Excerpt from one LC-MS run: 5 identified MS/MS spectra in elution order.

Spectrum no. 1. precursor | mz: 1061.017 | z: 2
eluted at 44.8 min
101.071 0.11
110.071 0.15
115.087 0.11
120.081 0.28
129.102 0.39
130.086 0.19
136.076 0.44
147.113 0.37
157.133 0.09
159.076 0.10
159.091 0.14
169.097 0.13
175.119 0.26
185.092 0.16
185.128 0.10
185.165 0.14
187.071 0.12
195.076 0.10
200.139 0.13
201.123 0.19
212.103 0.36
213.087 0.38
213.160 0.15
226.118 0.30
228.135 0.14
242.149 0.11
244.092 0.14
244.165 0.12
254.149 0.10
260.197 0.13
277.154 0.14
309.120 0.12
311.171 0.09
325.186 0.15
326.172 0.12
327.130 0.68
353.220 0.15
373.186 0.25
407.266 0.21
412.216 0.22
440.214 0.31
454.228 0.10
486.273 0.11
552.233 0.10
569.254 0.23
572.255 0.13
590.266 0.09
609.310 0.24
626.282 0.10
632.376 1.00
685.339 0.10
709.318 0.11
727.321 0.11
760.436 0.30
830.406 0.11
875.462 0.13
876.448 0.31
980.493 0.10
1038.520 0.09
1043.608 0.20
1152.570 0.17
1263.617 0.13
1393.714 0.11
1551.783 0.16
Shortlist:
  DPNLEGTLQNYDGAPQFLK with an M+1 precursor (prob. 99%)
Molecular formula: C94H142N24O32
What each peak is:
101.071 0.11 (immonium Q)
110.071 0.15 (unassigned)
115.087 0.11 (unassigned)
120.081 0.28 (immonium F)
129.102 0.39 (y1-H2O)
130.086 0.19 (y1-NH3)
136.076 0.44 (immonium Y)
147.113 0.37 (y1)
157.133 0.09 (unassigned)
159.076 0.10 (int(GT))
159.091 0.14 (unassigned)
169.097 0.13 (int(AP))
175.119 0.26 (unassigned)
185.092 0.16 (a2)
185.128 0.10 (unassigned)
185.165 0.14 (unassigned)
187.071 0.12 (int(EG))
195.076 0.10 (b2-H2O)
200.139 0.13 (int(NL-CO))
201.123 0.19 (unassigned)
212.103 0.36 (int(PN))
213.087 0.38 (b2)
213.160 0.15 (unassigned)
226.118 0.30 (int(PQ))
228.135 0.14 (int(NL))
242.149 0.11 (int(LQ))
244.092 0.14 (int(DGA))
244.165 0.12 (unassigned)
254.149 0.10 (unassigned)
260.197 0.13 (y2)
277.154 0.14 (unassigned)
309.120 0.12 (b3-H2O)
311.171 0.09 (unassigned)
325.186 0.15 (int(PNL))
326.172 0.12 (unassigned)
327.130 0.68 (b3)
353.220 0.15 (unassigned)
373.186 0.25 (int(PQF))
407.266 0.21 (y3)
412.216 0.22 (a4)
440.214 0.31 (b4)
454.228 0.10 (int(PNLE))
486.273 0.11 (int(PQFL))
552.233 0.10 (b5-NH3)
569.254 0.23 (b5)
572.255 0.13 (unassigned)
590.266 0.09 (unassigned)
609.310 0.24 (unassigned)
626.282 0.10 (b6)
632.376 1.00 (y5)
685.339 0.10 (unassigned)
709.318 0.11 (b7-H2O)
727.321 0.11 (b7)
760.436 0.30 (y7)
830.406 0.11 (unassigned)
875.462 0.13 (y8)
876.448 0.31 (unassigned)
980.493 0.10 (unassigned)
1038.520 0.09 (y9)
1043.608 0.20 (unassigned)
1152.570 0.17 (y10)
1263.617 0.13 (unassigned)
1393.714 0.11 (y12)
1551.783 0.16 (y14)

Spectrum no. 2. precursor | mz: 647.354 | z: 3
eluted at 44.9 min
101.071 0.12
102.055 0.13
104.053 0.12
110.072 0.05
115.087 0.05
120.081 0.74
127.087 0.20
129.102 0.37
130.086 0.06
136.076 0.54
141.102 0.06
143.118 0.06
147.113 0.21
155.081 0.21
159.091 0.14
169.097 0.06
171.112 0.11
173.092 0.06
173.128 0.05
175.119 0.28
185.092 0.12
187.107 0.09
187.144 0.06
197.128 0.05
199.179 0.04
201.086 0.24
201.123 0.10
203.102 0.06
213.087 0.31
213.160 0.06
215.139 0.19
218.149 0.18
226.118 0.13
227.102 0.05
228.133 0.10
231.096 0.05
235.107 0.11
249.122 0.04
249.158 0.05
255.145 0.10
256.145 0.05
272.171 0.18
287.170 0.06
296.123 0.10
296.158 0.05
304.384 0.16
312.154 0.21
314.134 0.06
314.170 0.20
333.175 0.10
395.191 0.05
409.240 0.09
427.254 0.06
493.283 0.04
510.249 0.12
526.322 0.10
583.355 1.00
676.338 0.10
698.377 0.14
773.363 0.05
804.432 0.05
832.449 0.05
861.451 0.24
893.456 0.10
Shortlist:
  EAIIVQPDVIYDPTLPR with an M+1 precursor (prob. 90%)
  EAIIVQ[+0.9840]PDVIYDPTLPR (prob. 5%)
A deamidated peptide is hard to tell from a heavier isotope of the unmodified one.
Molecular formula: C89H143N21O27
What each peak is for the first candidate:
101.071 0.12 (immonium Q)
102.055 0.13 (a1)
104.053 0.12 (unassigned)
110.072 0.05 (unassigned)
115.087 0.05 (unassigned)
120.081 0.74 (unassigned)
127.087 0.20 (unassigned)
129.102 0.37 (unassigned)
130.086 0.06 (unassigned)
136.076 0.54 (immonium Y)
141.102 0.06 (unassigned)
143.118 0.06 (unassigned)
147.113 0.21 (unassigned)
155.081 0.21 (unassigned)
159.091 0.14 (unassigned)
169.097 0.06 (unassigned)
171.112 0.11 (unassigned)
173.092 0.06 (a2)
173.128 0.05 (unassigned)
175.119 0.28 (y1)
185.092 0.12 (unassigned)
187.107 0.09 (unassigned)
187.144 0.06 (unassigned)
197.128 0.05 (unassigned)
199.179 0.04 (unassigned)
201.086 0.24 (b2)
201.123 0.10 (unassigned)
203.102 0.06 (unassigned)
213.087 0.31 (unassigned)
213.160 0.06 (unassigned)
215.139 0.19 (unassigned)
218.149 0.18 (unassigned)
226.118 0.13 (unassigned)
227.102 0.05 (unassigned)
228.133 0.10 (unassigned)
231.096 0.05 (unassigned)
235.107 0.11 (unassigned)
249.122 0.04 (unassigned)
249.158 0.05 (unassigned)
255.145 0.10 (y2-NH3)
256.145 0.05 (unassigned)
272.171 0.18 (y2)
287.170 0.06 (unassigned)
296.123 0.10 (int(DPT-H2O))
296.158 0.05 (b3-H2O)
304.384 0.16 (unassigned)
312.154 0.21 (int(PDV))
314.134 0.06 (int(DPT))
314.170 0.20 (b3)
333.175 0.10 (unassigned)
395.191 0.05 (unassigned)
409.240 0.09 (b4-H2O)
427.254 0.06 (b4)
493.283 0.04 (unassigned)
510.249 0.12 (unassigned)
526.322 0.10 (b5)
583.355 1.00 (y5)
676.338 0.10 (unassigned)
698.377 0.14 (y6)
773.363 0.05 (unassigned)
804.432 0.05 (unassigned)
832.449 0.05 (unassigned)
861.451 0.24 (y7)
893.456 0.10 (unassigned)

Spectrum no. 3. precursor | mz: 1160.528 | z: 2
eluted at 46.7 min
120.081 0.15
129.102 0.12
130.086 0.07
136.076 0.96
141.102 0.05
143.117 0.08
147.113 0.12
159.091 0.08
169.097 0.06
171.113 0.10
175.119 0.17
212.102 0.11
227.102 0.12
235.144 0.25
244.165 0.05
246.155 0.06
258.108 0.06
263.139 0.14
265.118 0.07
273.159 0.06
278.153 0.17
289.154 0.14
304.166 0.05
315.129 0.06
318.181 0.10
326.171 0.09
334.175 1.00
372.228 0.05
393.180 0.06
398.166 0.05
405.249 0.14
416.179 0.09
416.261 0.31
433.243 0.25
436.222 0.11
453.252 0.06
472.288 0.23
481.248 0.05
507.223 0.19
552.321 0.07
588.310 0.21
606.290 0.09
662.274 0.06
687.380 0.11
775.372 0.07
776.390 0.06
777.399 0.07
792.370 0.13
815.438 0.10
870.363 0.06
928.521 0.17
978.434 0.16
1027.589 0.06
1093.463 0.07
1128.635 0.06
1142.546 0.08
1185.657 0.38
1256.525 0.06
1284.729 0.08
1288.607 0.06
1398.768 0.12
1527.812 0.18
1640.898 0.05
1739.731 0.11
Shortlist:
  GIYVFPNGNTYDGEWVNDMK with an M+1 precursor (prob. 99%)
Molecular formula: C105H147N25O33S
What each peak is:
120.081 0.15 (immonium F)
129.102 0.12 (y1-H2O)
130.086 0.07 (y1-NH3)
136.076 0.96 (immonium Y)
141.102 0.05 (unassigned)
143.117 0.08 (a2)
147.113 0.12 (y1)
159.091 0.08 (immonium W)
169.097 0.06 (unassigned)
171.113 0.10 (b2)
175.119 0.17 (unassigned)
212.102 0.11 (int(PN))
227.102 0.12 (unassigned)
235.144 0.25 (int(YV-CO))
244.165 0.05 (unassigned)
246.155 0.06 (unassigned)
258.108 0.06 (unassigned)
263.139 0.14 (int(YV))
265.118 0.07 (int(TY))
273.159 0.06 (unassigned)
278.153 0.17 (y2)
289.154 0.14 (unassigned)
304.166 0.05 (unassigned)
315.129 0.06 (unassigned)
318.181 0.10 (unassigned)
326.171 0.09 (unassigned)
334.175 1.00 (b3)
372.228 0.05 (unassigned)
393.180 0.06 (y3)
398.166 0.05 (unassigned)
405.249 0.14 (a4)
416.179 0.09 (unassigned)
416.261 0.31 (unassigned)
433.243 0.25 (b4)
436.222 0.11 (unassigned)
453.252 0.06 (unassigned)
472.288 0.23 (unassigned)
481.248 0.05 (unassigned)
507.223 0.19 (y4)
552.321 0.07 (unassigned)
588.310 0.21 (unassigned)
606.290 0.09 (y5)
662.274 0.06 (unassigned)
687.380 0.11 (unassigned)
775.372 0.07 (unassigned)
776.390 0.06 (unassigned)
777.399 0.07 (unassigned)
792.370 0.13 (y6)
815.438 0.10 (unassigned)
870.363 0.06 (y15++)
928.521 0.17 (unassigned)
978.434 0.16 (y8)
1027.589 0.06 (unassigned)
1093.463 0.07 (y9)
1128.635 0.06 (unassigned)
1142.546 0.08 (unassigned)
1185.657 0.38 (unassigned)
1256.525 0.06 (y10)
1284.729 0.08 (unassigned)
1288.607 0.06 (unassigned)
1398.768 0.12 (unassigned)
1527.812 0.18 (unassigned)
1640.898 0.05 (unassigned)
1739.731 0.11 (y15)

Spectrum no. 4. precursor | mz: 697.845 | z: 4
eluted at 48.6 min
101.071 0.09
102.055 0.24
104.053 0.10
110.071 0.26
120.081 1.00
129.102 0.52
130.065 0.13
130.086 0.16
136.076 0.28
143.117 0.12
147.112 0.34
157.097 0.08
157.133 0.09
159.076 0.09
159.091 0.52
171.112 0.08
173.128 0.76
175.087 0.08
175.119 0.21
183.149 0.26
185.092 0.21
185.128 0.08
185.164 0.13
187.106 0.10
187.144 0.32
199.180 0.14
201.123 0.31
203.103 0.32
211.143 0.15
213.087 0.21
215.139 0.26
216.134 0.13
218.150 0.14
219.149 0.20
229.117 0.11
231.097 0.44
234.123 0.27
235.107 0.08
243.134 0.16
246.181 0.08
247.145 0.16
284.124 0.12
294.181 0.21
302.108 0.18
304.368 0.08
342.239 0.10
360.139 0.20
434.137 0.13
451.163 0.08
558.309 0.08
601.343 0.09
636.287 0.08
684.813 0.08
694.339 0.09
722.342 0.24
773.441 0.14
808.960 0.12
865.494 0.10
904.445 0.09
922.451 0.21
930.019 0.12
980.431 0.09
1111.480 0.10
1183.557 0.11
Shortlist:
  SISKDYLDPLAYTHFNAEGEIEFK with an M+1 precursor (prob. 90%)
Molecular formula: C128H187N29O41
What each peak is:
101.071 0.09 (unassigned)
102.055 0.24 (immonium E)
104.053 0.10 (unassigned)
110.071 0.26 (immonium H)
120.081 1.00 (immonium F)
129.102 0.52 (y1-H2O)
130.065 0.13 (unassigned)
130.086 0.16 (y1-NH3)
136.076 0.28 (immonium Y)
143.117 0.12 (unassigned)
147.112 0.34 (y1)
157.097 0.08 (unassigned)
157.133 0.09 (unassigned)
159.076 0.09 (unassigned)
159.091 0.52 (unassigned)
171.112 0.08 (unassigned)
173.128 0.76 (a2)
175.087 0.08 (unassigned)
175.119 0.21 (unassigned)
183.149 0.26 (unassigned)
185.092 0.21 (unassigned)
185.128 0.08 (unassigned)
185.164 0.13 (unassigned)
187.106 0.10 (unassigned)
187.144 0.32 (unassigned)
199.180 0.14 (unassigned)
201.123 0.31 (b2)
203.103 0.32 (unassigned)
211.143 0.15 (unassigned)
213.087 0.21 (unassigned)
215.139 0.26 (unassigned)
216.134 0.13 (unassigned)
218.150 0.14 (unassigned)
219.149 0.20 (unassigned)
229.117 0.11 (unassigned)
231.097 0.44 (unassigned)
234.123 0.27 (unassigned)
235.107 0.08 (unassigned)
243.134 0.16 (unassigned)
246.181 0.08 (unassigned)
247.145 0.16 (unassigned)
284.124 0.12 (unassigned)
294.181 0.21 (y2)
302.108 0.18 (unassigned)
304.368 0.08 (unassigned)
342.239 0.10 (unassigned)
360.139 0.20 (unassigned)
434.137 0.13 (unassigned)
451.163 0.08 (unassigned)
558.309 0.08 (unassigned)
601.343 0.09 (unassigned)
636.287 0.08 (unassigned)
684.813 0.08 (unassigned)
694.339 0.09 (b6)
722.342 0.24 (unassigned)
773.441 0.14 (unassigned)
808.960 0.12 (unassigned)
865.494 0.10 (unassigned)
904.445 0.09 (b8-H2O)
922.451 0.21 (b8)
930.019 0.12 (unassigned)
980.431 0.09 (unassigned)
1111.480 0.10 (unassigned)
1183.557 0.11 (y10)

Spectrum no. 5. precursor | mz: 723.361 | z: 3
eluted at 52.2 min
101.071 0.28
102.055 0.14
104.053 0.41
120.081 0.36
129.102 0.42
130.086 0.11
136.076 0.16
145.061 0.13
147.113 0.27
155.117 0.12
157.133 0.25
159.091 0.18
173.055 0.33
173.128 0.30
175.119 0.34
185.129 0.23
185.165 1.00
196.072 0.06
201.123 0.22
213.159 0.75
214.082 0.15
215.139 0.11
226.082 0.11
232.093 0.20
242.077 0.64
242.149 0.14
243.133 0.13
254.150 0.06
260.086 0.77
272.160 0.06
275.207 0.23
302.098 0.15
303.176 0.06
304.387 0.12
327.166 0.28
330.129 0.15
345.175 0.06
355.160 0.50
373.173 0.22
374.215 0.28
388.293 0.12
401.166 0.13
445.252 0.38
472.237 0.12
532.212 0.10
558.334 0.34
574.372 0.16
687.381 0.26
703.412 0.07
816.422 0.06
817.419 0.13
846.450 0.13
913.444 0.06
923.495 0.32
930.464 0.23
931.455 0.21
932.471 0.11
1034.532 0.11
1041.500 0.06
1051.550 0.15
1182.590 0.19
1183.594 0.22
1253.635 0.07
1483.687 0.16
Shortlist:
  LASLEDFISMQNEELAAQR with an M+3 precursor (prob. 85%)
  LAALEDFISM[+15.9949]QNEELAAQR with an M+3 precursor (prob. 10%)
More than one peptide fits the precursor and some of the fragments.
Molecular formula: C92H149N25O33S
What each peak is for the first candidate:
101.071 0.28 (immonium Q)
102.055 0.14 (immonium E)
104.053 0.41 (immonium M)
120.081 0.36 (immonium F)
129.102 0.42 (unassigned)
130.086 0.11 (unassigned)
136.076 0.16 (unassigned)
145.061 0.13 (unassigned)
147.113 0.27 (unassigned)
155.117 0.12 (unassigned)
157.133 0.25 (a2)
159.091 0.18 (unassigned)
173.055 0.33 (unassigned)
173.128 0.30 (unassigned)
175.119 0.34 (y1)
185.129 0.23 (b2)
185.165 1.00 (unassigned)
196.072 0.06 (unassigned)
201.123 0.22 (unassigned)
213.159 0.75 (unassigned)
214.082 0.15 (unassigned)
215.139 0.11 (unassigned)
226.082 0.11 (unassigned)
232.093 0.20 (unassigned)
242.077 0.64 (unassigned)
242.149 0.14 (unassigned)
243.133 0.13 (unassigned)
254.150 0.06 (b3-H2O)
260.086 0.77 (unassigned)
272.160 0.06 (b3)
275.207 0.23 (unassigned)
302.098 0.15 (unassigned)
303.176 0.06 (y2)
304.387 0.12 (unassigned)
327.166 0.28 (unassigned)
330.129 0.15 (unassigned)
345.175 0.06 (unassigned)
355.160 0.50 (unassigned)
373.173 0.22 (unassigned)
374.215 0.28 (y3)
388.293 0.12 (unassigned)
401.166 0.13 (unassigned)
445.252 0.38 (y4)
472.237 0.12 (unassigned)
532.212 0.10 (unassigned)
558.334 0.34 (y5)
574.372 0.16 (unassigned)
687.381 0.26 (y6)
703.412 0.07 (unassigned)
816.422 0.06 (y7)
817.419 0.13 (y7 13C)
846.450 0.13 (unassigned)
913.444 0.06 (y8-NH3)
923.495 0.32 (unassigned)
930.464 0.23 (y8)
931.455 0.21 (unassigned)
932.471 0.11 (unassigned)
1034.532 0.11 (unassigned)
1041.500 0.06 (y9-NH3)
1051.550 0.15 (unassigned)
1182.590 0.19 (unassigned)
1183.594 0.22 (unassigned)
1253.635 0.07 (unassigned)
1483.687 0.16 (unassigned)

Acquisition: Sample species: Prorocentrum donghaiense. Recorded for this sample: material: cells (field phytoplankton); setting: coastal sea, dinoflagellate bloom area; extract: tryptic peptides, high-pH reversed-phase fraction. Digestion enzyme: trypsin. The fragmentation method was HCD, and the measurements were made on Q Exactive HF.